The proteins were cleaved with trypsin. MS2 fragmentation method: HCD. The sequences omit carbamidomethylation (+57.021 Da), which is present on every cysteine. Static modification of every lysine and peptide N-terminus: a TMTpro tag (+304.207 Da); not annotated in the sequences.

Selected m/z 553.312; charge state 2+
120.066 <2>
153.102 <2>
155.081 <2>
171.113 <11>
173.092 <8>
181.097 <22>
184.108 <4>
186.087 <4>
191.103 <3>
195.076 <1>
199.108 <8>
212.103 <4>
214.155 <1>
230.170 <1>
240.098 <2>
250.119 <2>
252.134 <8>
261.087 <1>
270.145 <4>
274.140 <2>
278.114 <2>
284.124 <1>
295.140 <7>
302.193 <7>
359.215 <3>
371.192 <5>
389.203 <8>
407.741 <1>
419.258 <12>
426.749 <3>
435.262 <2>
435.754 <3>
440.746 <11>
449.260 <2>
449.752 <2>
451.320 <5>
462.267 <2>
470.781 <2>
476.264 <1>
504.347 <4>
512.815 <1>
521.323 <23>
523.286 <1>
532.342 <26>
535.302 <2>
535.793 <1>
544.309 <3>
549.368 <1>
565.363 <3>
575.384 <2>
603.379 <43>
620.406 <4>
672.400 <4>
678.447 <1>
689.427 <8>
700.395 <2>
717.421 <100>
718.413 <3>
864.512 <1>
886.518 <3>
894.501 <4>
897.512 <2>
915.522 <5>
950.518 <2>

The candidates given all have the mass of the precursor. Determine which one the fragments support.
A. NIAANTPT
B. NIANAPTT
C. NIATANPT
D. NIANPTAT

NIANPTAT (D). Matched ions (b and y): 4 for A, 6 for B, 4 for C and 8 for D.

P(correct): 99%
Peaks accounted for: 120.066 y_1 | 171.113 internal PT-28 | 173.092 y_2-18 | 181.097 internal PT-18 | 184.108 internal NP-28 | 186.087 internal AN | 191.103 y_2 | 199.108 internal PT | 212.103 internal NP | 252.134 internal PTA-18 | 270.145 internal PTA | 274.140 y_3-18 | 371.192 y_4-18 | 389.203 y_4 | 419.258 b_1 | 504.347 a_2 | 532.342 b_2 | 544.309 precursor-18(2+) | 575.384 a_3 | 603.379 b_3 | 689.427 a_4 | 700.395 b_4-17 | 717.421 b_4 | 897.512 b_6-18 | 915.522 b_6